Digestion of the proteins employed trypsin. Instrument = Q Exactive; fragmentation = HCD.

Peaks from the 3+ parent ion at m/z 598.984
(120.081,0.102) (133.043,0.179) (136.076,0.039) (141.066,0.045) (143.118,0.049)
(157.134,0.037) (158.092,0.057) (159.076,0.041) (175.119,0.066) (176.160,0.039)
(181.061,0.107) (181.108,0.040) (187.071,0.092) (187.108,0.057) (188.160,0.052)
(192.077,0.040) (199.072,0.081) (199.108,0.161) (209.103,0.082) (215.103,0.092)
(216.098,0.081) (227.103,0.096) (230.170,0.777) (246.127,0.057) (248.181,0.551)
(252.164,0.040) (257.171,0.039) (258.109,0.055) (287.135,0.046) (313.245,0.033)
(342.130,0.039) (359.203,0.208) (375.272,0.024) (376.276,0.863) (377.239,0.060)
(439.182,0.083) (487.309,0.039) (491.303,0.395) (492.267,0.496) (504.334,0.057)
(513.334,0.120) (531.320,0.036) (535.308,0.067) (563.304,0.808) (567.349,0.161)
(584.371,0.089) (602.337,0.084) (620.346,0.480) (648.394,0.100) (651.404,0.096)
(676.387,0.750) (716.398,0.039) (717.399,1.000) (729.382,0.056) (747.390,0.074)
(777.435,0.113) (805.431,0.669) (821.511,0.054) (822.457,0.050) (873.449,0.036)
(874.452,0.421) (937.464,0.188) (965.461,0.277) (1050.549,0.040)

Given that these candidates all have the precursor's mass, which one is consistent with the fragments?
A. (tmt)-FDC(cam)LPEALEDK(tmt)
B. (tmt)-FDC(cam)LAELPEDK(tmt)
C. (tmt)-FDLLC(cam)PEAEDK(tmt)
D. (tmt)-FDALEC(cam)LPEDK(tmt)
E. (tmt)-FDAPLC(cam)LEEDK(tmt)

Select D ((tmt)-FDALEC(cam)LPEDK(tmt)).

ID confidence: high, 99%
Peak assignments:
376.276  y1
491.303  y2
620.346  y3
717.399  y4
359.203  y4^2
377.239  b1
492.267  b2
563.304  b3
676.387  b4
805.431  b5
965.461  b6
602.337  y3-H2O
535.308  a3
648.394  a4
777.435  a5
937.464  a6
159.076  internal DA-CO
187.071  internal DA
199.108  internal PE-CO
227.103  internal PE
342.130  internal PED
120.081  imm F
133.043  imm C(cam)
230.170  tag ion